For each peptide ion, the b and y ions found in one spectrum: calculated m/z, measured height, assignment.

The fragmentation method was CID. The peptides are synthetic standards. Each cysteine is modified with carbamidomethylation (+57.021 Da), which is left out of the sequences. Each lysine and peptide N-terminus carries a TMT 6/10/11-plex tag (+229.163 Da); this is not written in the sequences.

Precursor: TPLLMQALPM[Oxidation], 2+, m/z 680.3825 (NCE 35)
263.106;47 y(2)
376.190;3 y(3)
428.271;1 b(2)
447.227;1 y(4)
541.355;2 b(3)
575.286;3 y(5)
654.439;2 b(4)
785.479;3 b(5)
913.538;2 b(6)
984.575;5 b(7)
1029.547;2 y(9)
1097.659;100 b(8)
1194.712;11 b(9)

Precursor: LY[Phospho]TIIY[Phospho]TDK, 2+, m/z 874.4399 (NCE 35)
343.254;10 b(1)
376.276;71 y(1)
418.194;1 y(4)^2
491.303;7 y(2)
581.802;1 y(7)^2
586.284;14 b(2)
592.350;14 y(3)
687.332;11 b(3)
703.316;3 y(8)^2
800.416;57 b(4)
835.380;100 y(4)
913.500;29 b(5)
948.464;45 y(5)
1061.548;12 y(6)
1156.529;13 b(6)
1162.596;15 y(7)
1257.577;2 b(7)
1372.604;46 b(8)
1405.625;7 y(8)

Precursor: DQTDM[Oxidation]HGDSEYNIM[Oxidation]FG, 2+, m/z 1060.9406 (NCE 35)
345.197;7 b(1)
370.143;4 y(3)
473.256;4 b(2)
483.227;3 y(4)
573.240;3 b(8)^2
574.303;4 b(3)
597.270;3 y(5)
681.277;4 b(10)^2
689.330;34 b(4)
716.779;3 y(12)^2
760.333;6 y(6)
762.809;10 b(11)^2
774.292;4 y(13)^2
819.831;67 b(12)^2
824.816;1 y(14)^2
836.366;9 b(5)
876.373;100 b(13)^2
888.846;10 y(15)^2
889.376;6 y(7)
949.890;91 b(14)^2
973.425;20 b(6)
976.408;6 y(8)
1023.425;37 b(15)^2
1030.446;11 b(7)
1145.473;17 b(8)
1148.456;4 y(10)
1232.505;3 b(9)
1285.515;1 y(11)
1361.548;10 b(10)
1432.551;9 y(12)
1524.611;10 b(11)
1547.578;1 y(13)
1638.654;4 b(12)
1751.738;9 b(13)

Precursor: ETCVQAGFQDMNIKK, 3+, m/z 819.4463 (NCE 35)
359.213;9 b(1)
367.270;4 y(2)^2
376.276;15 y(1)
460.260;5 b(2)
480.834;9 y(4)^2
546.354;100 y(5)^2
603.868;8 y(6)^2
620.291;13 b(3)
667.897;7 y(7)^2
719.360;16 b(4)
733.534;16 y(2)
741.431;8 y(8)^2
769.942;15 y(9)^2
805.460;14 y(10)^2
846.618;9 y(3)
847.418;19 b(5)
869.490;11 y(11)^2
918.455;22 b(6)
919.024;12 y(12)^2
960.661;9 y(4)
975.477;12 b(7)
999.039;12 y(13)^2
1041.032;14 b(14)^2
1049.563;34 y(14)^2
1091.701;6 y(5)
1122.545;8 b(8)
1206.728;8 y(6)
1250.604;4 b(9)
1334.787;3 y(7)
1365.631;31 b(10)
1481.855;5 y(8)
1496.671;2 b(11)
1538.876;2 y(9)
1609.914;2 y(10)
1610.714;4 b(12)
1723.798;2 b(13)

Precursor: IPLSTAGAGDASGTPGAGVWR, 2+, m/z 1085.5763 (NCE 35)
343.254;25 b(1)
361.198;2 y(2)
440.307;1 b(2)
517.288;4 y(4)
553.391;6 b(3)
588.325;2 y(5)
640.423;7 b(4)
645.347;2 y(6)
741.471;9 b(5)
742.399;43 y(7)
809.384;1 y(18)^2
812.508;10 b(6)
843.447;5 y(8)
869.529;8 b(7)
900.469;12 y(9)
914.453;18 y(20)^2
940.567;10 b(8)
987.501;13 y(10)
997.588;3 b(9)
1058.538;91 y(11)
1112.615;45 b(10)
1173.565;6 y(12)
1183.652;5 b(11)
1230.586;24 y(13)
1270.684;4 b(12)
1301.623;9 y(14)
1327.706;3 b(13)
1358.645;29 y(15)
1428.753;12 b(14)
1429.682;22 y(16)
1530.729;10 y(17)
1582.827;1 b(16)
1617.762;12 y(18)
1653.865;2 b(17)
1730.846;2 y(19)
1809.954;10 b(19)
1827.898;100 y(20)
1996.034;2 b(20)

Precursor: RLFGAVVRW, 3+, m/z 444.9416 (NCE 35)
193.639;24 b(1)^2
205.097;18 y(1)
230.637;47 y(3)^2
250.181;6 b(2)^2
280.171;12 y(4)^2
315.690;6 y(5)^2
323.716;6 b(3)^2
344.200;65 y(6)^2
352.226;24 b(4)^2
361.198;12 y(2)
386.271;12 b(1)
387.745;24 b(5)^2
417.735;18 y(7)^2
437.279;71 b(6)^2
460.267;59 y(3)
486.813;100 b(7)^2
559.335;53 y(4)
564.864;24 b(8)^2
630.372;29 y(5)
687.394;53 y(6)
873.551;12 b(6)

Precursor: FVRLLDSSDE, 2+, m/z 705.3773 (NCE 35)
377.239;3 b(1)
429.792;4 b(5)^2
476.307;2 b(2)
487.305;44 b(6)^2
530.821;3 b(7)^2
574.337;4 b(8)^2
632.408;100 b(3)
665.262;2 y(6)
745.492;1 b(4)
858.576;2 b(5)
934.448;2 y(8)
973.603;2 b(6)
1033.516;2 y(9)

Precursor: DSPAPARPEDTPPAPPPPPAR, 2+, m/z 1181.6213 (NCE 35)
634.367;1 y(6)
731.420;5 y(7)
732.370;2 b(12)^2
881.965;1 y(17)^2
899.510;1 y(9)
917.484;4 y(18)^2
924.510;2 b(7)
966.010;3 y(19)^2
996.562;10 y(10)
1009.526;100 y(20)^2
1010.521;6 b(18)^2
1094.565;2 b(20)^2
1097.610;47 y(11)
1150.605;6 b(9)
1212.637;3 y(12)
1265.632;35 b(10)
1366.680;2 b(11)
1438.733;4 y(14)
1631.823;4 b(14)

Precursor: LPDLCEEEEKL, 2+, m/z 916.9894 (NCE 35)
343.254;37 b(1)
440.307;2 b(2)
489.360;18 y(2)
555.334;54 b(3)
618.402;16 y(3)
668.418;7 b(4)
745.866;13 y(10)^2
747.445;16 y(4)
828.449;8 b(5)
851.442;41 b(10)^2
876.488;23 y(5)
957.491;8 b(6)
1005.530;10 y(6)
1086.534;10 b(7)
1165.561;19 y(7)
1215.576;11 b(8)
1278.645;62 y(8)
1344.619;12 b(9)
1393.672;4 y(9)
1490.725;100 y(10)

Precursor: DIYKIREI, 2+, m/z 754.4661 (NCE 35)
345.197;12 b(1)
417.246;2 y(3)
458.281;4 b(2)
489.805;3 b(4)^2
525.829;15 y(6)^2
530.330;3 y(4)
546.347;3 b(5)^2
582.371;100 y(7)^2
621.345;4 b(3)
624.397;27 b(6)^2
688.919;40 b(7)^2
887.588;5 y(5)
978.602;4 b(4)
1050.651;10 y(6)
1091.687;2 b(5)
1163.735;14 y(7)

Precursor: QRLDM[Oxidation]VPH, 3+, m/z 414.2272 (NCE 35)
156.077;23 y(1)
253.130;23 y(2)
257.669;8 b(2)^2
358.229;8 b(1)
371.724;77 b(4)^2
445.242;38 b(5)^2
494.776;100 b(6)^2
499.233;15 y(4)
543.302;54 b(7)^2

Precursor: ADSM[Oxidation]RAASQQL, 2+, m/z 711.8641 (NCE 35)
260.160;3 y(2)
301.207;8 b(1)
388.219;5 y(3)
403.705;3 b(5)^2
416.234;100 b(2)
439.224;4 b(6)^2
474.742;2 b(7)^2
475.251;9 y(4)
503.266;4 b(3)
504.251;1 y(9)^2
518.258;2 b(8)^2
546.288;3 y(5)
582.287;17 b(9)^2
617.325;4 y(6)
646.317;53 b(10)^2
650.302;7 b(4)
773.426;4 y(7)
806.403;4 b(5)
877.440;3 b(6)
920.462;1 y(8)
948.477;4 b(7)
1007.494;64 y(9)
1035.509;3 b(8)
1122.521;7 y(10)
1163.568;7 b(9)